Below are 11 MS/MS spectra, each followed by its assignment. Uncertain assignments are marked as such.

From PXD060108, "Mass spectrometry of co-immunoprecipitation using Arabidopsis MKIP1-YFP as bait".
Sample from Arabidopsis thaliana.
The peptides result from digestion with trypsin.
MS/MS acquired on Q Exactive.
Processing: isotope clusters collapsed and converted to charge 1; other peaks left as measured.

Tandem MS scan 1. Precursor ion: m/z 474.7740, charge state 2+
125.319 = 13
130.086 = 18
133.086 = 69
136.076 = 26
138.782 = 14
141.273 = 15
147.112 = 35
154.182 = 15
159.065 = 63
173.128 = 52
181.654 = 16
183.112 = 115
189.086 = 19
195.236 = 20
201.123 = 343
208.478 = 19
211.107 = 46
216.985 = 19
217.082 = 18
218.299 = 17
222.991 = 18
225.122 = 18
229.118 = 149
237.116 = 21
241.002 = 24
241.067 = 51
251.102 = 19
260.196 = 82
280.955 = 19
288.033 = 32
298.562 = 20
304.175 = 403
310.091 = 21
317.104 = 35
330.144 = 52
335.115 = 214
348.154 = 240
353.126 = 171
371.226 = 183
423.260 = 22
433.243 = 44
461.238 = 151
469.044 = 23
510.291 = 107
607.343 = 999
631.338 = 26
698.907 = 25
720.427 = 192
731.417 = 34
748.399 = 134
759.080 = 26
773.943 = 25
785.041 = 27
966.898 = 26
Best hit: EVLPSYIK (confidence 99%)
Calculated mass: 947.5328 Da | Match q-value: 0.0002 | Neutral mass: 947.533 Da | Order taken from the database: E1-V2
Ions assigned: y1 = 147.112 | y2 = 260.196 | y3 = 423.260 | y4 = 510.291 | y5 = 607.343 | y5²⁺ = 304.175 | y6 = 720.427 | b2 = 229.118 | y1-NH3 = 130.086 | b2-H2O = 211.107 | a2 = 201.123 | int. SY = 251.102 | int. PSY-H2O = 330.144 | int. PSY = 348.154 | int. LPSY = 461.238 | immonium Y = 136.076

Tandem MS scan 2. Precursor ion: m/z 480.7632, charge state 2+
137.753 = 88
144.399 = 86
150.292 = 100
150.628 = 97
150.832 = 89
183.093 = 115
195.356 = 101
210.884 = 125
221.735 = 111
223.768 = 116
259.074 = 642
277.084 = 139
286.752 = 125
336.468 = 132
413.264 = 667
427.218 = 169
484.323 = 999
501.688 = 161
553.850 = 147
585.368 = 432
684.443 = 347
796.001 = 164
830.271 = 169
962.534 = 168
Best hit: EM(+15.99)VTPVIR (confidence 90%)
Calculated mass: 959.5110 Da | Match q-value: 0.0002 | Neutral mass: 959.512 Da | Order taken from the database: E1-M2, P5-R8
Ions assigned: y4 = 484.323 | y5 = 585.368 | y6 = 684.443 | b2 = 277.084 | b2-H2O = 259.074

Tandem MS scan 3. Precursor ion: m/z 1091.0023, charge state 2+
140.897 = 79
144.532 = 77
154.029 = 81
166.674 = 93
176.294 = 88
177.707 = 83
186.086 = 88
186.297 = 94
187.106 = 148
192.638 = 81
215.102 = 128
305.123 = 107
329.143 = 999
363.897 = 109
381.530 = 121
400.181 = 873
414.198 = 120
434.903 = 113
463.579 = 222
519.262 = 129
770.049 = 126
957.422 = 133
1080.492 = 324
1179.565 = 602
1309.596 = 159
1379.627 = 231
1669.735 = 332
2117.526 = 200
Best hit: DVNALDSSAEVTNSSYFYAK (confidence 90%)
Calculated mass: 2179.9910 Da | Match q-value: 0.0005 | Neutral mass: 2179.990 Da | Order taken from the database: D1-V2, L5-S8, A9-E10, T12-K20
Ions assigned: y9 = 1080.492 | y10 = 1179.565 | y12 = 1379.627 | b2 = 215.102 | b3 = 329.143 | b4 = 400.181 | a2 = 187.106 | int. NA = 186.086 | int. NALD = 414.198

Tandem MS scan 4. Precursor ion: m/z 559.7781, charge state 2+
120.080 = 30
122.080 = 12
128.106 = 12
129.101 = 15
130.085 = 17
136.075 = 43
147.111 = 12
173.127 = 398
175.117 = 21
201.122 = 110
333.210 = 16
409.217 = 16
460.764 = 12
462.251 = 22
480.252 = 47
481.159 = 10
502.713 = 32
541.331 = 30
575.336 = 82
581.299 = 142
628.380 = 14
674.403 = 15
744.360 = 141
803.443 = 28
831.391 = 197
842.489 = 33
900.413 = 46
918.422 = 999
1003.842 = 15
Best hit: SISSYTAFSR (confidence 99%)
Calculated mass: 1117.5404 Da | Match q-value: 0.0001 | Neutral mass: 1117.542 Da | Order taken from the database: S1-I2, F8-S9
Ions assigned: y1 = 175.117 | y3 = 409.217 | y4 = 480.252 | y5 = 581.299 | y6 = 744.360 | y7 = 831.391 | y8 = 918.422 | b2 = 201.122 | y8-H2O = 900.413 | a2 = 173.127 | immonium F = 120.080 | immonium Y = 136.075

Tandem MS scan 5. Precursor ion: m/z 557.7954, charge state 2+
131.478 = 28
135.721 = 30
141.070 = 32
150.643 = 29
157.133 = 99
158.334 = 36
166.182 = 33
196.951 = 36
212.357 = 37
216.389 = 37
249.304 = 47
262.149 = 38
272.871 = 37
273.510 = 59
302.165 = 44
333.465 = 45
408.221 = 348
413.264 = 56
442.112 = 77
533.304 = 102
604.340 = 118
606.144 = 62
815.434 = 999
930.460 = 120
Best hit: ALDPNAAVTSR (confidence 99%)
Calculated mass: 1113.5778 Da | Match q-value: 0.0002 | Neutral mass: 1113.576 Da | Order taken from the database: A1-L2, P4-N5, A7-T9, S10-R11
Ions assigned: y2 = 262.149 | y5 = 533.304 | y6 = 604.340 | y8 = 815.434 | y8²⁺ = 408.221 | y9 = 930.460 | a2 = 157.133

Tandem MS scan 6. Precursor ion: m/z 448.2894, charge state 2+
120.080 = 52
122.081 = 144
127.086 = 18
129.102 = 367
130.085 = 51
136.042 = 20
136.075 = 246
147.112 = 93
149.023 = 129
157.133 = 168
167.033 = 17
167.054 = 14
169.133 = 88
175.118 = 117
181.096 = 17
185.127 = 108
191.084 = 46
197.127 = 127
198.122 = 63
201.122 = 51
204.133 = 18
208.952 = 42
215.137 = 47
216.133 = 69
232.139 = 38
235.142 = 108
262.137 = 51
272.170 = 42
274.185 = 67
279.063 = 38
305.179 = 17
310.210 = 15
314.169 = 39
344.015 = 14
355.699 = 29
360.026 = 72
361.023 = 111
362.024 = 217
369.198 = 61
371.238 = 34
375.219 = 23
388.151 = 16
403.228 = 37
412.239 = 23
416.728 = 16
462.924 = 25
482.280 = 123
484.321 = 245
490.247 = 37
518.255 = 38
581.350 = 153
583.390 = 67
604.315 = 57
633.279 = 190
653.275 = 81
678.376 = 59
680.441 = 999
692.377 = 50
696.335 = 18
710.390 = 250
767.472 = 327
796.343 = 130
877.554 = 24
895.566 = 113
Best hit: KSPVLVPR (confidence 99%)
Calculated mass: 894.5651 Da | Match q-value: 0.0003 | Neutral mass: 894.564 Da | Order taken from the database: none
Ions assigned: y1 = 175.118 | y2 = 272.170 | y3 = 371.238 | y4 = 484.321 | y5 = 583.390 | y6 = 680.441 | y7 = 767.472 | b2 = 216.133 | b2-H2O = 198.122 | precursor = 895.566 | int. PVL = 310.210

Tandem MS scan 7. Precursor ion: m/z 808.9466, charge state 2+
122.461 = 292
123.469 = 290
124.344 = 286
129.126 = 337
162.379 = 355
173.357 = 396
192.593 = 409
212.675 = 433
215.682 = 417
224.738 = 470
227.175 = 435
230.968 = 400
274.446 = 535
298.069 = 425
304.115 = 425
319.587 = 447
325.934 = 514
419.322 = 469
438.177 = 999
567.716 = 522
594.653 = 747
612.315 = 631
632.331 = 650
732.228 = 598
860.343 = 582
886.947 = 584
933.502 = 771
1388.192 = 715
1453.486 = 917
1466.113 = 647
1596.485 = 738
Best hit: LLDQTLTSIDGVSVR (confidence 60%); or other (confidence 40%)
Neutral mass: 1615.879 Da
Ions assigned: y6 = 632.331 | y9 = 933.502 | b2 = 227.175

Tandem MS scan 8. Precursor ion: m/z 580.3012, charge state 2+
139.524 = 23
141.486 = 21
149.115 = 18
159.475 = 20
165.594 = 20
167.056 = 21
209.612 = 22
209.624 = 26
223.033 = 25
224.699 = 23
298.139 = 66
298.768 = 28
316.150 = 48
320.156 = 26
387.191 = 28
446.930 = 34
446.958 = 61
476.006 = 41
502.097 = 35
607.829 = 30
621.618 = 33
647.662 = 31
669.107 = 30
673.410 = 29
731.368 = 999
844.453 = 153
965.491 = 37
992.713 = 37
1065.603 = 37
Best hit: DSLLDTKDPR (confidence 90%)
Calculated mass: 1158.5881 Da | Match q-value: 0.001 | Neutral mass: 1158.588 Da | Order taken from the database: D1-L3, D5-K7, D8-R10
Ions assigned: y3 = 387.191 | y6 = 731.368 | y7 = 844.453 | b3 = 316.150 | b3-H2O = 298.139

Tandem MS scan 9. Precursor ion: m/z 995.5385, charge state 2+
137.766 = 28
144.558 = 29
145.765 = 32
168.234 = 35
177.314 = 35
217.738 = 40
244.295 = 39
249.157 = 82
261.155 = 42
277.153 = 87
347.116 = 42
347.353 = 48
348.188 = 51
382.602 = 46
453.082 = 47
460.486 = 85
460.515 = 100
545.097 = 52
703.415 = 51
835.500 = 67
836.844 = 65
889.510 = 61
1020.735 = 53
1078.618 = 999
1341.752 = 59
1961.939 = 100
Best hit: YLATNSYVPFITVFLNK (confidence 90%)
Calculated mass: 1989.0612 Da | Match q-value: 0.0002 | Neutral mass: 1989.062 Da | Order taken from the database: Y1-L2, T4-V8, P9-L15, N16-K17
Ions assigned: y2 = 261.155 | y9 = 1078.618 | b2 = 277.153 | b3 = 348.188 | y6-H2O = 703.415 | a2 = 249.157

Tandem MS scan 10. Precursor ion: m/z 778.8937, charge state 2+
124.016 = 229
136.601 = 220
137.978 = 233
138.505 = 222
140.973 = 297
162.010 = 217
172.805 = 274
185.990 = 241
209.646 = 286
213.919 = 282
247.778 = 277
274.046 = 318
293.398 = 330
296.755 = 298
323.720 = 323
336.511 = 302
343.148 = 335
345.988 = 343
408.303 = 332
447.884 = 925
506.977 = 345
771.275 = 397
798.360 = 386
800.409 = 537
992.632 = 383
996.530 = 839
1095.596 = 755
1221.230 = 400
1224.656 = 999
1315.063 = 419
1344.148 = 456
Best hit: ALSTSKPDPVVEDQA (confidence 90%)
Calculated mass: 1555.7730 Da | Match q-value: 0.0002 | Neutral mass: 1555.773 Da | Order taken from the database: A1-D8, P9-V10, D13-A15
Ions assigned: b8 = 800.409 | b10 = 996.530 | b11 = 1095.596 | b12 = 1224.656

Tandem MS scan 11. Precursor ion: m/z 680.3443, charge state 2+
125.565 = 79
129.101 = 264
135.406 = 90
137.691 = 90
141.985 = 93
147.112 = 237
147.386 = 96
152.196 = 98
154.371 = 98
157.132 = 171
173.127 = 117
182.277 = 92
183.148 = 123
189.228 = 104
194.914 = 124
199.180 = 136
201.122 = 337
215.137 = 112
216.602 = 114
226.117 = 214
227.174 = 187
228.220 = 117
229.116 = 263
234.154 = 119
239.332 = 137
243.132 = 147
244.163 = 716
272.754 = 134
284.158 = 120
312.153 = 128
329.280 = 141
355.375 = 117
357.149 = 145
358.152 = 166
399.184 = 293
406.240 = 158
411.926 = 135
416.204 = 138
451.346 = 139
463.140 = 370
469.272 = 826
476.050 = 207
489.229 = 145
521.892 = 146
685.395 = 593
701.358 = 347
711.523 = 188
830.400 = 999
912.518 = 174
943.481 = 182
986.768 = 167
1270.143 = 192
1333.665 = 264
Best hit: LDTSLETMPQPK (confidence 99%)
Calculated mass: 1358.6752 Da | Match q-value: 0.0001 | Neutral mass: 1358.674 Da | Order taken from the database: L1-D2, T3-S4, T7-M8, P9-Q10
Ions assigned: y1 = 147.112 | y2 = 244.163 | y4 = 469.272 | y6 = 701.358 | y7 = 830.400 | y8 = 943.481 | b2 = 229.116 | y1-H2O = 129.101 | b3-H2O = 312.153 | b4-H2O = 399.184 | a2 = 201.122